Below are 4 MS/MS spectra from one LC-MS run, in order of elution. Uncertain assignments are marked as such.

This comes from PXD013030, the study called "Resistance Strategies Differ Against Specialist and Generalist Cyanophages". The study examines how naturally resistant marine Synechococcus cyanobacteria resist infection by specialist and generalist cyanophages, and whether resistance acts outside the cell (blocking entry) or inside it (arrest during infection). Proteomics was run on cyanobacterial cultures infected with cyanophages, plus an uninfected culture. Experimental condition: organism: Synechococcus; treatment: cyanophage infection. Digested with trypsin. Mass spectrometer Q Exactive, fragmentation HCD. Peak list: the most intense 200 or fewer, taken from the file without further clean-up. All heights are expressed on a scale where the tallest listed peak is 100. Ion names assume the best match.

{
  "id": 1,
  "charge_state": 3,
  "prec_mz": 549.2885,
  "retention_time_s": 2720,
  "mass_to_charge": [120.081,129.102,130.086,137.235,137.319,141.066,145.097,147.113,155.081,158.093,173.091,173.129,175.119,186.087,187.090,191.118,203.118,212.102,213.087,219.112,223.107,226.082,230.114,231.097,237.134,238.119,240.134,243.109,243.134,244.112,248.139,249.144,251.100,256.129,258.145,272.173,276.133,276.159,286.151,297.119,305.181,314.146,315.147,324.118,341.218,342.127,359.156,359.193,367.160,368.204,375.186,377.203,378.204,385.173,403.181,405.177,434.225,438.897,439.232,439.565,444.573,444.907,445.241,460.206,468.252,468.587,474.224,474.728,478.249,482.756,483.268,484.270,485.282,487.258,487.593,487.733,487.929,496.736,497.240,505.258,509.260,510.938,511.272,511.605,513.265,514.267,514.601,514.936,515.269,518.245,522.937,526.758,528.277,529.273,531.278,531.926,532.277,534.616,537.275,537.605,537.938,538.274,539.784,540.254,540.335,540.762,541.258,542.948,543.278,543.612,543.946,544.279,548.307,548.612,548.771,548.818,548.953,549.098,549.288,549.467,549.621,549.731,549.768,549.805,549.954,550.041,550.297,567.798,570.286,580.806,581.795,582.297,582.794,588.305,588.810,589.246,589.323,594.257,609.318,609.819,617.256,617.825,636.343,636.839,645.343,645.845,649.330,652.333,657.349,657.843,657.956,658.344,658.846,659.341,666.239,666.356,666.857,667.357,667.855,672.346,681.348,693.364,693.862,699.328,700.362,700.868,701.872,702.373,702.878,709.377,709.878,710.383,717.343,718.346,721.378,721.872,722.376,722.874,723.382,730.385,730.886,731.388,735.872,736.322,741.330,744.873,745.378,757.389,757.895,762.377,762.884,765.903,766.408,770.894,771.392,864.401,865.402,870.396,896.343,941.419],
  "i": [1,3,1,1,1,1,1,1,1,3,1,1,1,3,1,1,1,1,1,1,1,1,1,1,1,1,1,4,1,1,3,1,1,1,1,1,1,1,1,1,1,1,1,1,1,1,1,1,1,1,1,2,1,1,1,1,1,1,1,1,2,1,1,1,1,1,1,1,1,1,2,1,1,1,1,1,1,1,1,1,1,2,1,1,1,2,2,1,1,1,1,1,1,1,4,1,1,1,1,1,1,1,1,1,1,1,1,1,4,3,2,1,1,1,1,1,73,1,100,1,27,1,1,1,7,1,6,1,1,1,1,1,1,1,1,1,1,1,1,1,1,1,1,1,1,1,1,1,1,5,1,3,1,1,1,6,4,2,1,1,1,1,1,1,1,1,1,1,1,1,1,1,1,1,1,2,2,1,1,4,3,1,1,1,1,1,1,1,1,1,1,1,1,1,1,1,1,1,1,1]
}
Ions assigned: 175.119 (y1+ +R), 272.173 (y2+ +P), 483.268 (y5+ +PGG), 482.756 (y10++), 589.323 (y12++ +GR), 617.825 (y13++ +G), 666.356 (y14++ +P), 701.872 (y15++ +A), 468.252 (y15+++), 730.385 (y16++ +G), 487.258 (y16+++), 765.903 (y17++ +A), 510.938 (y17+++), 186.087 (b2+ +NA), 243.109 (b3+ +G), 314.146 (b4+ +A), 681.348 (b8+), 581.795 (b13++), 735.872 (b17++), 368.204 (y4-H2O+), 580.806 (y12-NH3++), 609.318 (y13-NH3++), 657.843 (y14-NH3++), 693.364 (y15-NH3++), 721.872 (y16-NH3++), 757.389 (y17-NH3++), 226.082 (b3-NH3+), 297.119 (b4-NH3+), 158.093 (a2+), 286.151 (a4+), 542.948 (parent-H2O+++), 543.278 (parent-NH3+++), 548.953 (parent+++), 155.081 (internal PG), 212.102 (internal PGG), 187.090 (b2+ isotope), 244.112 (b3+ isotope), 315.147 (b4+ isotope), 468.587 (y15+++ isotope), 484.270 (y5+ isotope), 487.593 (y16+++ isotope), 487.929 (y16+++ 2nd isotope), 511.272 (y17+++ isotope), 511.605 (y17+++ 2nd isotope), 543.612 (parent-NH3+++ isotope), 543.946 (parent-NH3+++ 2nd isotope), 544.279 (parent-NH3+++ 3rd isotope), 549.288 (parent+++ isotope), 549.621 (parent+++ 2nd isotope), 582.297 (b13++ isotope), 582.794 (b13++ 2nd isotope), 609.819 (y13-NH3++ isotope), 658.344 (y14-NH3++ isotope), 658.846 (y14-NH3++ 2nd isotope), 666.857 (y14++ isotope), 667.357 (y14++ 2nd isotope), 667.855 (y14++ 3rd isotope), 693.862 (y15-NH3++ isotope), 702.373 (y15++ isotope), 702.878 (y15++ 2nd isotope), 722.376 (y16-NH3++ isotope), 722.874 (y16-NH3++ 2nd isotope), 723.382 (y16-NH3++ 3rd isotope), 730.886 (y16++ isotope), 731.388 (y16++ 2nd isotope), 757.895 (y17-NH3++ isotope), 766.408 (y17++ isotope)
Best hit: NAGAPGGRPGGNRPGGPR via the M+1 peak
Posterior probability: 0.90
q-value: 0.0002
Neutral mass: 1644.844 Da (M+1 peak)
Stretches of unproven order: G7-R8, P9-R13, P14-G16

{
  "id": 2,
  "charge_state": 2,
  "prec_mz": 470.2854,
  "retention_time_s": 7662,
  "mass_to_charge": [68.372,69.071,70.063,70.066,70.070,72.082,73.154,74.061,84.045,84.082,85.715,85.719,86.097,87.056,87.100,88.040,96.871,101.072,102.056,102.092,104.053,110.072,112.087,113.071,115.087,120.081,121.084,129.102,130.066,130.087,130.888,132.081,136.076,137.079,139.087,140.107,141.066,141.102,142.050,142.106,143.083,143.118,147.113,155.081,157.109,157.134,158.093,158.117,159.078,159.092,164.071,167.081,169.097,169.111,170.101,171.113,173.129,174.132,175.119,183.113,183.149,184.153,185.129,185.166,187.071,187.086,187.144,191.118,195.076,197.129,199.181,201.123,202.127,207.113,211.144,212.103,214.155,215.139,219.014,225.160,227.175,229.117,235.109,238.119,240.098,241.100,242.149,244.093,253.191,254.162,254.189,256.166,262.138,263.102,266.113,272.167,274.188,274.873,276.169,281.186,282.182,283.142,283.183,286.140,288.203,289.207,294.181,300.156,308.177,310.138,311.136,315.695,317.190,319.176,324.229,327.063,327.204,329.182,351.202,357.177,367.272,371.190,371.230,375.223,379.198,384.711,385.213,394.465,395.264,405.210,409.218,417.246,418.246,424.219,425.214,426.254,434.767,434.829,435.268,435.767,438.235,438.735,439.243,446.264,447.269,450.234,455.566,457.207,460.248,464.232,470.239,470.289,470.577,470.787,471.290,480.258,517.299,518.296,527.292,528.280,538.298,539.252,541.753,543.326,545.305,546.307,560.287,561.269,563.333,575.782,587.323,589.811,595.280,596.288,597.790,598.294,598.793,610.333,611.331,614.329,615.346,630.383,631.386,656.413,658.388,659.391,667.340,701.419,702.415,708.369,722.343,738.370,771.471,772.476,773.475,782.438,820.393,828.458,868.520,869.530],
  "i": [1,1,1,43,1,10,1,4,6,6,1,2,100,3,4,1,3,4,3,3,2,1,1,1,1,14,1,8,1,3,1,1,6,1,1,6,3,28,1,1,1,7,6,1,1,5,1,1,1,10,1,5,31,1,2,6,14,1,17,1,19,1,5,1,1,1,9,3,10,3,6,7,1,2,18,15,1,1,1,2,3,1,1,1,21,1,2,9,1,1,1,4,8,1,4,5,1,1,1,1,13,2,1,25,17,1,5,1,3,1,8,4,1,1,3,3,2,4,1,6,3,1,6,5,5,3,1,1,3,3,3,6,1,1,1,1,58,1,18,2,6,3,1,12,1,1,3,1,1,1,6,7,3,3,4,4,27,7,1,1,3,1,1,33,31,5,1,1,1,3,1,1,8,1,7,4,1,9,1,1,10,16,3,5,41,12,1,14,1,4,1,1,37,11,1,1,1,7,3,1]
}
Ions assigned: 175.119 (y1+ +R), 288.203 (y2+ +L), 417.246 (y3+ +E), 545.305 (y4+ +Q), 658.388 (y5+ +L), 771.471 (y6+ +L), 868.520 (y7+ +P), 434.767 (y7++), 169.097 (b2+ +AP), 282.182 (b3+ +L), 395.264 (b4+ +L), 157.109 (y1-H2O+), 158.093 (y1-NH3+), 527.292 (y4-H2O+), 528.280 (y4-NH3+), 426.254 (y7-NH3++), 141.102 (a2+), 254.189 (a3+), 367.272 (a4+), 470.289 (parent++), 183.149 (internal PL-CO), 199.181 (internal LL-CO), 211.144 (internal PL), 214.155 (internal LQ-CO), 227.175 (internal LL), 242.149 (internal LQ), 324.229 (internal PLL), 371.190 (internal LQE), 70.066 (immonium P), 84.045 (immonium E-H2O), 86.097 (immonium L/I), 101.072 (immonium Q), 102.056 (immonium E), 112.087 (immonium R-NH3), 87.100 (immonium L/I isotope), 142.106 (a2+ isotope), 170.101 (b2+ isotope), 184.153 (internal PL-CO isotope), 283.183 (b3+ isotope), 289.207 (y2+ isotope), 418.246 (y3+ isotope), 435.268 (y7++ isotope), 435.767 (y7++ 2nd isotope), 470.787 (parent++ isotope), 546.307 (y4+ isotope), 659.391 (y5+ isotope), 772.476 (y6+ isotope), 773.475 (y6+ 2nd isotope), 869.530 (y7+ isotope)
Best hit: APLLQELR
Posterior probability: 0.99
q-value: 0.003
Neutral mass: 938.556 Da
Cleavage: one end was not made by the enzyme
Stretches of unproven order: none

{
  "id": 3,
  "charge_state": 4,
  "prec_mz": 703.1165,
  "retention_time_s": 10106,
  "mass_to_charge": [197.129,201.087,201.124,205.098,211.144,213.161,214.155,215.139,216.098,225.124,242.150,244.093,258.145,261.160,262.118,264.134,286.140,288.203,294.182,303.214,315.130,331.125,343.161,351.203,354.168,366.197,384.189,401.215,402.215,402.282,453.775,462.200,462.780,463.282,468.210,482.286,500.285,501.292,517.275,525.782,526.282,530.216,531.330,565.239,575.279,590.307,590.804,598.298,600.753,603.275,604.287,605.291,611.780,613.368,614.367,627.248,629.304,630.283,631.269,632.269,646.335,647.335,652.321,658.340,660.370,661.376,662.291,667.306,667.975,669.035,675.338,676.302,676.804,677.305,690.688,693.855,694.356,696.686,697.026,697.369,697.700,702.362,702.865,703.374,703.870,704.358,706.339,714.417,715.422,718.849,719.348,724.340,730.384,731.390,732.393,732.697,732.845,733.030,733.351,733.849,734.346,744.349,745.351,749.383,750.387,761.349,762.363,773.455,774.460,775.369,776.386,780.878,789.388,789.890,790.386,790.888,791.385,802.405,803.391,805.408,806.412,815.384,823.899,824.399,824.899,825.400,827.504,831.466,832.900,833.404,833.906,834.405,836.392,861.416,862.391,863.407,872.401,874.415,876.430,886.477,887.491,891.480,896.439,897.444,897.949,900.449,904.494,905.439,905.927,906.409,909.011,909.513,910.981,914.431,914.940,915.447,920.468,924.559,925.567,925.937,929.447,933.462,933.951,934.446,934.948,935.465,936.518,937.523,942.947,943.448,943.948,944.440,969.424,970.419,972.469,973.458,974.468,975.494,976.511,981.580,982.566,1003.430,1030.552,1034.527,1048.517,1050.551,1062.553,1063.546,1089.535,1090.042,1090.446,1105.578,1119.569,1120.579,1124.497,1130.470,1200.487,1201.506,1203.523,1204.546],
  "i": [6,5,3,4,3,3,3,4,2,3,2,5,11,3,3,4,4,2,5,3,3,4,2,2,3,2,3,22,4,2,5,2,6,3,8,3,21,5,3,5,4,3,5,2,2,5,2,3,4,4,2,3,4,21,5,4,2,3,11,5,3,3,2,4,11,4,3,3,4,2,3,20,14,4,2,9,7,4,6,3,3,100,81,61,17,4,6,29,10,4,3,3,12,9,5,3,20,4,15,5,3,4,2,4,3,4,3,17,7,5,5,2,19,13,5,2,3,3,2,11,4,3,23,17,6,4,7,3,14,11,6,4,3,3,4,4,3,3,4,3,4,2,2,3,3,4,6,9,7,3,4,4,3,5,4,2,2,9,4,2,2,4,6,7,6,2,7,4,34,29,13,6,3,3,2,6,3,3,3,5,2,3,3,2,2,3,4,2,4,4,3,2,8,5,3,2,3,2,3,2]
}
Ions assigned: 401.215 (y3+ +PER), 500.285 (y4+ +V), 613.368 (y5+ +L), 714.417 (y6+ +T), 827.504 (y7+ +L), 924.559 (y8+ +P), 462.780 (y8++), 981.580 (y9+ +G), 976.511 (y17++), 264.134 (b5++), 611.780 (b12++), 676.302 (b13++ +E), 732.845 (b14++ +I), 789.388 (b15++ +L), 832.900 (b16++ +S), 914.431 (b17++ +Y), 942.947 (b18++ +G), 732.697 (b21+++ +PLT), 384.189 (y3-NH3+), 453.775 (y8-H2O++), 482.286 (y9-H2O++), 910.981 (y16-NH3++), 1204.546 (b12-H2O+), 603.275 (b12-NH3++), 667.306 (b13-H2O++), 724.340 (b14-NH3++), 780.878 (b15-NH3++), 823.899 (b16-H2O++), 905.439 (b17-H2O++), 905.927 (b17-NH3++), 933.951 (b18-H2O++), 934.446 (b18-NH3++), 1089.535 (b21-H2O++), 702.865 (parent++++), 197.129 (internal PV), 201.124 (internal LS), 211.144 (internal PL), 213.161 (internal LV), 215.139 (internal LT), 216.098 (internal NE-CO), 244.093 (internal NE), 402.215 (y3+ isotope), 463.282 (y8++ isotope), 501.292 (y4+ isotope), 614.367 (y5+ isotope), 676.804 (b13++ isotope), 677.305 (b13++ 2nd isotope), 715.422 (y6+ isotope), 733.030 (b21+++ isotope), 733.351 (b14++ isotope), 733.849 (b14++ 2nd isotope), 734.346 (b14++ 3rd isotope), 789.890 (b15++ isotope), 790.386 (b15++ 2nd isotope), 790.888 (b15++ 3rd isotope), 824.399 (b16-H2O++ isotope), 824.899 (b16-H2O++ 2nd isotope), 825.400 (b16-H2O++ 3rd isotope), 833.404 (b16++ isotope), 833.906 (b16++ 2nd isotope), 834.405 (b16++ 3rd isotope), 914.940 (b17++ isotope), 915.447 (b17++ 2nd isotope), 925.567 (y8+ isotope), 934.948 (b18-NH3++ isotope), 943.448 (b18++ isotope), 943.948 (b18++ 2nd isotope), 1090.042 (b21-H2O++ isotope)
Best hit: SDRAPVGSSNHNEILSYGPLTLVPER via the M+1 peak
Posterior probability: 0.99
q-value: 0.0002
Neutral mass: 2808.437 Da (M+1 peak)
Stretches of unproven order: S1-P5, V6-S9, N10-N12, P24-R26

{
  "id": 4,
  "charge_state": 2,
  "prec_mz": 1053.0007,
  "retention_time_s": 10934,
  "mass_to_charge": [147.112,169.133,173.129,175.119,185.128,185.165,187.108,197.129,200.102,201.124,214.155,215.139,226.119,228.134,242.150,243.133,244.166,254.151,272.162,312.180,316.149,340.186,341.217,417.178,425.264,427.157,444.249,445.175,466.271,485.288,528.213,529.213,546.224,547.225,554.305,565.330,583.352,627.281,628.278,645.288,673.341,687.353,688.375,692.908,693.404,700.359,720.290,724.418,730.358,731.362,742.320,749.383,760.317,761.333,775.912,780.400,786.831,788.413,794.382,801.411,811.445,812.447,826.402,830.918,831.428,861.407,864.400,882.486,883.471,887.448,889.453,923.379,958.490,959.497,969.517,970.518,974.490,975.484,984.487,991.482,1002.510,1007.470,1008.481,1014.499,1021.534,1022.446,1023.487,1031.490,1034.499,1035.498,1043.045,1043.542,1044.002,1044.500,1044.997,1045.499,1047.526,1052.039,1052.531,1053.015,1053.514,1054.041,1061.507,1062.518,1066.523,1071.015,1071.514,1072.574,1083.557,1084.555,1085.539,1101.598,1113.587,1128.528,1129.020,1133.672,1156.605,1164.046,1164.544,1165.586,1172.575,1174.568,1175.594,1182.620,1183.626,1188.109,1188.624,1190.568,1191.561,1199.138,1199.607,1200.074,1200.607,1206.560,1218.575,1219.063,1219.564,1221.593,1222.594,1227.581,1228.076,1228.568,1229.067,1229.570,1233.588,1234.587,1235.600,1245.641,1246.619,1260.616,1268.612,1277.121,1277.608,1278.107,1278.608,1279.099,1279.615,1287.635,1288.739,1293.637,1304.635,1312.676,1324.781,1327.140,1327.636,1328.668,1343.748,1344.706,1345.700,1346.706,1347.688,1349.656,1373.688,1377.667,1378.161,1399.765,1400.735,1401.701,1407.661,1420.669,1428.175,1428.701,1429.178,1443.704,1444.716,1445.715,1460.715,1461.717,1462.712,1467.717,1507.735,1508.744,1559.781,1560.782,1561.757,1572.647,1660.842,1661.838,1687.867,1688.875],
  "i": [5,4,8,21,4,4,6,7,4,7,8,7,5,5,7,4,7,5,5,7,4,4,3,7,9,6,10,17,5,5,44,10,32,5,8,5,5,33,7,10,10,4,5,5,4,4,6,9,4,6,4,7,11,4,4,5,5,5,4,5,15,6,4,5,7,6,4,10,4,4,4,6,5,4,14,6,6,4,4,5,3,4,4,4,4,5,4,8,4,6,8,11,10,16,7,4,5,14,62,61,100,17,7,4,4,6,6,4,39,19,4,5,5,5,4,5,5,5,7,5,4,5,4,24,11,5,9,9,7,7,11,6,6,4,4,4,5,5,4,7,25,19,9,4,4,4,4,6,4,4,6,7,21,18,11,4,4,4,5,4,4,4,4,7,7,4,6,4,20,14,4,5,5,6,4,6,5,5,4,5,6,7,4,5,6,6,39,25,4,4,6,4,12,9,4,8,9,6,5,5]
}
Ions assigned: 175.119 (y1+ +R), 312.180 (y2+ +H), 425.264 (y3+ +L), 554.305 (y4+ +E), 724.418 (y6+ +GL), 811.445 (y7+ +S), 882.486 (y8+ +A), 969.517 (y9+ +S), 1083.557 (y10+ +N), 1182.620 (y11+ +V), 1345.700 (y12+ +Y), 673.341 (y12++), 1460.715 (y13+ +D), 1559.781 (y14+ +V), 780.400 (y14++), 1660.842 (y15+ +T), 830.918 (y15++), 887.448 (y16++ +L), 445.175 (b4+), 546.224 (b5+ +T), 645.288 (b6+ +V), 760.317 (b7+ +D), 923.379 (b8+ +Y), 1022.446 (b9+ +V), 1066.523 (y10-NH3+), 1165.586 (y11-NH3+), 1328.668 (y12-NH3+), 1443.704 (y13-NH3+), 427.157 (b4-H2O+), 528.213 (b5-H2O+), 627.281 (b6-H2O+), 742.320 (b7-H2O+), 417.178 (a4+), 1044.002 (parent-H2O++), 1044.500 (parent-NH3++), 173.129 (internal TV-CO), 197.129 (internal TL-H2O), 201.124 (internal TV), 215.139 (internal TL), 243.133 (internal LE), 316.149 (internal TVD), 529.213 (b5-H2O+ isotope), 547.225 (b5+ isotope), 812.447 (y7+ isotope), 970.518 (y9+ isotope), 1044.997 (parent-NH3++ isotope), 1045.499 (parent-NH3++ 2nd isotope), 1084.555 (y10+ isotope), 1183.626 (y11+ isotope), 1346.706 (y12+ isotope), 1444.716 (y13-NH3+ isotope), 1445.715 (y13-NH3+ 2nd isotope), 1461.717 (y13+ isotope), 1462.712 (y13+ 2nd isotope), 1560.782 (y14+ isotope), 1661.838 (y15+ isotope)
Best hit: C[Pyro-carbamidomethyl]STLTVDYVNSASGLELHR
Posterior probability: 0.70
Neutral mass: 2103.987 Da